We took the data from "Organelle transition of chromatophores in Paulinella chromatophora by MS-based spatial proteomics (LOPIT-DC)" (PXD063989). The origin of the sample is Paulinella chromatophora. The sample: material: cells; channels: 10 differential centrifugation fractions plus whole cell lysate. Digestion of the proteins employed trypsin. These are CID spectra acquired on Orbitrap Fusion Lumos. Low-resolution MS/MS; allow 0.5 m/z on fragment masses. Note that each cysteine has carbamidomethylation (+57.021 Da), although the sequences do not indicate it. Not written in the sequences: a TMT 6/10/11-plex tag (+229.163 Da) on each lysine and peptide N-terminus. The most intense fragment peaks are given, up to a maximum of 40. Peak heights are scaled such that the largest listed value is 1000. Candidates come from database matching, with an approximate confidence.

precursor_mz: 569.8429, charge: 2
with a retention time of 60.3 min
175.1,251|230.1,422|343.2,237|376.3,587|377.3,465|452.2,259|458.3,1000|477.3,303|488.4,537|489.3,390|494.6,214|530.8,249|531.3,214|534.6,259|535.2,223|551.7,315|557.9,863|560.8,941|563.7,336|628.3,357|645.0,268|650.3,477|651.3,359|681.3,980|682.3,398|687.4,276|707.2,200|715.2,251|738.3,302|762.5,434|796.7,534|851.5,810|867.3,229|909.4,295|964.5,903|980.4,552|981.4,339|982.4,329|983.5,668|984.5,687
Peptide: LDGIPAAPR
Posterior probability: 98%
Mods: only the fixed ones
Formula: C48[13C]4H88N13[15N]O14
Precursor mass error: +0.3 ppm
Cleavages seen: 4 of 8
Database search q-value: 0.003
Precursor neutral mass: 1137.671 Da
Ions assigned:
175.1,251 y1|230.1,422 n/a|343.2,237 y3 or b1|376.3,587 n/a|377.3,465 n/a|452.2,259 n/a|458.3,1000 b2|477.3,303 n/a|488.4,537 n/a|489.3,390 n/a|494.6,214 n/a|530.8,249 n/a|531.3,214 n/a|534.6,259 n/a|535.2,223 n/a|551.7,315 n/a|557.9,863 n/a|560.8,941 precursor-H2O++|563.7,336 n/a|628.3,357 b4|645.0,268 n/a|650.3,477 n/a|651.3,359 n/a|681.3,980 y7|682.3,398 y7 isotope|687.4,276 n/a|707.2,200 n/a|715.2,251 n/a|738.3,302 n/a|762.5,434 n/a|796.7,534 y8 or b6|851.5,810 n/a|867.3,229 b7|909.4,295 n/a|964.5,903 b8|980.4,552 n/a|981.4,339 n/a|982.4,329 n/a|983.5,668 n/a|984.5,687 n/a